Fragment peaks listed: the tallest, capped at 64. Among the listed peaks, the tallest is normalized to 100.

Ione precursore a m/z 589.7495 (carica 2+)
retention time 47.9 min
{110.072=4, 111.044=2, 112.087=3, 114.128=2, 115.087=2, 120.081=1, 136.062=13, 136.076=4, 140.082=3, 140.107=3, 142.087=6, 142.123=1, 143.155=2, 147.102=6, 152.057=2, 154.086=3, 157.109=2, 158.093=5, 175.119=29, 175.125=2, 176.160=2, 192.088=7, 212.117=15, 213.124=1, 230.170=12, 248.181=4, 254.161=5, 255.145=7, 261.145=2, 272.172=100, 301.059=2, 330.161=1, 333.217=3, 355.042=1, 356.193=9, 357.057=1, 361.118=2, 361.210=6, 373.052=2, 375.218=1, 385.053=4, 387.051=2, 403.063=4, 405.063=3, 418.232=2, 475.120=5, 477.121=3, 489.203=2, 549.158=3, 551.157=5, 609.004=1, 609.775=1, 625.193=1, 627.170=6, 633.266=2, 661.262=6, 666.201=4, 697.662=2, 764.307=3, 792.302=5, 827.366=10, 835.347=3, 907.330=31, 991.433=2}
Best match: (+229.16)-MGY(+79.97)MDPR [99%]
Elemental formula: C44[13C]4H77N11[15N]O16PS2
Theoretical neutral mass: 1177.4864 Da
Precursor error: -1.7 ppm
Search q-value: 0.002
Taxon: Homo sapiens
Precursor neutral mass: 1177.484 Da
Assignments: 272.172 y2, 907.330 b5, 175.119 y1, 230.170 intact tag, 255.145 y2-17, 661.262 b3, 361.210 b1, 158.093 y1-17, 254.161 y2-18, 792.302 b4, 136.076 imm Y, 112.087 imm R-17, 333.217 a1, 764.307 a4, 633.266 a3, 418.232 b2, 157.109 y1-18, 301.059 internal GY(+79.97)

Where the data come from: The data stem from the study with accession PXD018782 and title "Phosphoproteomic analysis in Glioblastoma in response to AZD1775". Species: Homo sapiens. The sample: strain: patient-derived xenograft line GBM22; material: glioblastoma xenograft tumour tissue; health: glioblastoma; method: TMT6plex labelling. Digestion enzyme: trypsin. The technique used to fragment the peptides was HCD.